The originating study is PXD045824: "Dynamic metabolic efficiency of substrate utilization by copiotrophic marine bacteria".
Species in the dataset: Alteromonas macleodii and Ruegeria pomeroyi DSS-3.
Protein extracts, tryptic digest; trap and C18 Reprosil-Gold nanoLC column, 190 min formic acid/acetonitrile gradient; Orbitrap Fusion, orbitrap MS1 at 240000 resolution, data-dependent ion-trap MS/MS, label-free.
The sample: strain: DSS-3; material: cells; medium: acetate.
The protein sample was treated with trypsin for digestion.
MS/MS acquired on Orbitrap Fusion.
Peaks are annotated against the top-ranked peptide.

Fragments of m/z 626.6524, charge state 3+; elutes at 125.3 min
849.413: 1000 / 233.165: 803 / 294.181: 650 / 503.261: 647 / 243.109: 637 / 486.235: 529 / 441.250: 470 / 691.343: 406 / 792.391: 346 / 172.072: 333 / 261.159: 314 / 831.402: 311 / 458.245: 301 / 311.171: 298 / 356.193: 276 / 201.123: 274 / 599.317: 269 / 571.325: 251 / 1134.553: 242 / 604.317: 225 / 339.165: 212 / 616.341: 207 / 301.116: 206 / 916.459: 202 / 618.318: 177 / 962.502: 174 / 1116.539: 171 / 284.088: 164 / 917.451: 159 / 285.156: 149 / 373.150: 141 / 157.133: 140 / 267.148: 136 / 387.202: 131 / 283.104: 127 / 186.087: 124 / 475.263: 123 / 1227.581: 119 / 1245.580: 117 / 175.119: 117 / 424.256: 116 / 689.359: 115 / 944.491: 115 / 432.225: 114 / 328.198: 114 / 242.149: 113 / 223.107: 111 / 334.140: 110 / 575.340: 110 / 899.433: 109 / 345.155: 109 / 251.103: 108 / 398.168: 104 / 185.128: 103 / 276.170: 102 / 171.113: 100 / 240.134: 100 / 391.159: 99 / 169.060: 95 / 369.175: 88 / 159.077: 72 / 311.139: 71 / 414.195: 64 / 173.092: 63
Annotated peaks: 294.181 y2; 441.250 y3; 604.317 y4; 691.343 y5; 792.391 y6; 849.413 y7; 962.502 y8; 1134.553 y10; 261.159 b2; 432.225 b4; 503.261 b5; 616.341 b6; 916.459 b9; 276.170 y2-18; 831.402 y7-18; 944.491 y8-18; 1116.539 y10-18; 1245.580 y11-17; 486.235 b5-17; 599.317 b6-17; 899.433 b9-17; 233.165 a2; 475.263 a5; 157.133 int(AL-28); 159.077 int(GT); 171.113 int(LG); 172.072 int(GN); 185.128 int(AL); 186.087 int(NA); 223.107 int(SY-28); 242.149 int(LQ); 243.109 int(GNA); 251.103 int(SY); 285.156 int(LGN); 301.116 int(QGD); 311.139 int(YF); 356.193 int(LGNA); 398.168 int(SYF); 414.195 int(LQGD)
Proposed sequence: FLGNALQGDLGTSYFFK [high, 99%]
Mods: none
Chemical formula: C89H128N20O25
Theoretical neutral mass: 1876.9359 Da
Share of listed intensity explained: 74%
Cleavages seen: 12 of 16
From protein: Oligopeptide/dipeptide ABC transporter, permease protein (SPO3775, Q5LLZ0)
Position in protein: 67-83
Organism: Ruegeria pomeroyi
Measured neutral mass: 1876.935 Da
Order not shown by the fragments: F1-L2, G3-N4, G8-D9, F16-K17